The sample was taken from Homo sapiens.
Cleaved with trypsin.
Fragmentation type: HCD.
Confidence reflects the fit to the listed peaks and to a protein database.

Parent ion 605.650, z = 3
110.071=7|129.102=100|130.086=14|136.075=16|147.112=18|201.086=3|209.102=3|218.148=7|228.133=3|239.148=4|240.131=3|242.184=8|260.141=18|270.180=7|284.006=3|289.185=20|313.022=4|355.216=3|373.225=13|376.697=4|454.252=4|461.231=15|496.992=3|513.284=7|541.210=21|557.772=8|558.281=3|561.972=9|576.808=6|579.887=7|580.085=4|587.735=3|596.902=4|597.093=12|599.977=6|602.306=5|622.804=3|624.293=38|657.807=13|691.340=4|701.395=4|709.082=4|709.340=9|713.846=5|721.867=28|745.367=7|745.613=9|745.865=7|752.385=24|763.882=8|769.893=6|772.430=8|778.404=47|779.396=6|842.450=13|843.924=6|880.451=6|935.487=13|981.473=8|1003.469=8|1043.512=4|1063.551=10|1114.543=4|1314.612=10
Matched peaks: 147.112: y1 | 218.148: y2 | 289.185: y3 | 461.231: y5 | 624.293: y6 | 752.385: y7 | 376.697: y7 2+ | 880.451: y8 | 1043.512: y9 | 1114.543: y10 | 557.772: y10 2+ | 1314.612: y12 | 657.807: y12 2+ | 721.867: y13 2+ | 778.404: y14 2+ | 842.450: y15 2+ | 561.972: y15 3+ | 260.141: b2 | 373.225: b3 | 701.395: b6 | 772.430: b7 | 935.487: b8 | 1063.551: b9 | 763.882: b13 2+ | 129.102: y1-H2O | 130.086: y1-NH3 | 769.893: y14-NH3 2+ | 355.216: b3-H2O | 599.977: precursor-NH3 3+ | 201.086: int(AE) | 242.184: int(KL) | 136.075: Y immonium
Likeliest peptide: MKLKAEAYQKYGDAAK (confidence 99%)
Cleavages seen: 13 of 15
From protein: Flotillin-2 (FLOT2, Q14254)
Protein positions: 341-356
Protein's organism: Homo sapiens
Neutral mass: 1813.928 Da
Residues the ladder does not order: A5-E6, G12-D13